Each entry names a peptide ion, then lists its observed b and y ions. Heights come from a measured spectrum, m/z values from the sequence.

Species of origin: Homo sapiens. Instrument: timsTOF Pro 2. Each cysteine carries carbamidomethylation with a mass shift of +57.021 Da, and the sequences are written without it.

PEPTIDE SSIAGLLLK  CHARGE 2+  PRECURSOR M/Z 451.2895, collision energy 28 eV
260.197, int 31 "y2"
373.281, int 11 "y3"
486.365, int 9 "y4"
543.386, int 25 "y5"
614.424, int 100 "y6"
642.382, int 27 "b7"
727.508, int 73 "y7"

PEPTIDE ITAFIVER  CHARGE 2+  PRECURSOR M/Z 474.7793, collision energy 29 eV
403.230, int 82 "y3"
516.314, int 67 "y4"
663.382, int 100 "y5"
734.420, int 92 "y6"
835.467, int 52 "y7"

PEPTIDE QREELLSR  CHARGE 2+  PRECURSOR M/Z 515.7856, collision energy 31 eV
262.151, int 42 "y2"
285.167, int 88 "b2"
375.235, int 35 "y3"
414.210, int 17 "b3"
488.319, int 68 "y4"
543.252, int 86 "b4"
617.362, int 77 "y5"
656.336, int 41 "b5"
746.404, int 100 "y6"
769.420, int 17 "b6"
856.452, int 62 "b7"